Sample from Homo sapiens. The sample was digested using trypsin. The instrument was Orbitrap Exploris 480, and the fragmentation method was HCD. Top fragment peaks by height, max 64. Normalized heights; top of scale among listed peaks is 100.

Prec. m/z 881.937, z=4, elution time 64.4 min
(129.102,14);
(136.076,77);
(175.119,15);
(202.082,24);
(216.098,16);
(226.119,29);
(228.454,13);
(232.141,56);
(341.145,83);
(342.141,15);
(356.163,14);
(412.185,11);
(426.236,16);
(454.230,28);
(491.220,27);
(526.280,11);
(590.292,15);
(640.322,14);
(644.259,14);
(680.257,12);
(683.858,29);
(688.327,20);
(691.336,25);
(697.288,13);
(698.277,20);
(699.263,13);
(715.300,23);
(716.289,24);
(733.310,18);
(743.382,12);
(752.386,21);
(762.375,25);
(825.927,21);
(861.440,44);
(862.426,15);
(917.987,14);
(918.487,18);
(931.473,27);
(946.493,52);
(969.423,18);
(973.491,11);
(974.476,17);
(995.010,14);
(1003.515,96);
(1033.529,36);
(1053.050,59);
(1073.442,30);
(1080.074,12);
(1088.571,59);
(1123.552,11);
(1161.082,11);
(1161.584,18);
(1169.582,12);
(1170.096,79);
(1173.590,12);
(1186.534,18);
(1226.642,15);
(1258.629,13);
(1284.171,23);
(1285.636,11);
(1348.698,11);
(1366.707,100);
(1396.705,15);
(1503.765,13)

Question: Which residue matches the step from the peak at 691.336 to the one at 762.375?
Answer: The gap comes to 71.039. The residue that fits is alanine (A), residue mass 71.037.

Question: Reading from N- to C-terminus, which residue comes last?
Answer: R (arginine).

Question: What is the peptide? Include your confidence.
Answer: SNGTNTSAPQDIYAVNGIAFHPVHGTLATVGSDGR (prob. 0.99)

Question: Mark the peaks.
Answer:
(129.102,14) [none];
(136.076,77) [imm Y];
(175.119,15) [y1];
(202.082,24) [b2];
(216.098,16) [int(TN)];
(226.119,29) [int(PQ)];
(228.454,13) [none];
(232.141,56) [y2];
(341.145,83) [int(PQD)];
(342.141,15) [b4-H2O];
(356.163,14) [none];
(412.185,11) [int(APQD)];
(426.236,16) [none];
(454.230,28) [int(PQDI)];
(491.220,27) [y5];
(526.280,11) [none];
(590.292,15) [y6];
(640.322,14) [none];
(644.259,14) [b7-H2O];
(680.257,12) [none];
(683.858,29) [y14(2+)];
(688.327,20) [int(PQDIYA)];
(691.336,25) [y7];
(697.288,13) [none];
(698.277,20) [none];
(699.263,13) [none];
(715.300,23) [b8-H2O];
(716.289,24) [b8-NH3];
(733.310,18) [b8];
(743.382,12) [y15-H2O(2+)];
(752.386,21) [y15(2+)];
(762.375,25) [y8];
(825.927,21) [y16(2+)];
(861.440,44) [y17(2+)];
(862.426,15) [none];
(917.987,14) [y18(2+)];
(918.487,18) [y18(2+) 13C];
(931.473,27) [y27(3+)];
(946.493,52) [y19(2+)];
(969.423,18) [none];
(973.491,11) [none];
(974.476,17) [none];
(995.010,14) [y20-NH3(2+)];
(1003.515,96) [y20(2+)];
(1033.529,36) [y11];
(1053.050,59) [y21(2+)];
(1073.442,30) [b11];
(1080.074,12) [none];
(1088.571,59) [y22(2+)];
(1123.552,11) [none];
(1161.082,11) [y23-H2O(2+)];
(1161.584,18) [y23-NH3(2+)];
(1169.582,12) [none];
(1170.096,79) [y23(2+)];
(1173.590,12) [none];
(1186.534,18) [b12];
(1226.642,15) [y24(2+)];
(1258.629,13) [none];
(1284.171,23) [none];
(1285.636,11) [none];
(1348.698,11) [y14-H2O];
(1366.707,100) [y14];
(1396.705,15) [y27(2+)];
(1503.765,13) [y15]

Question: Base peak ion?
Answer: The ion at m/z 1366.707 is y14, corresponding to the last 14 residues (PVHGTLATVGSDGR), charge 1+.

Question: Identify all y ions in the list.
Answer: y1, y2, y5, y6, y7, y8, y11, y14, y15, y16, y17, y18, y19, y20, y21, y22, y23, y24 and y27.

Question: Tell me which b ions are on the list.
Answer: b2, b8, b11 and b12.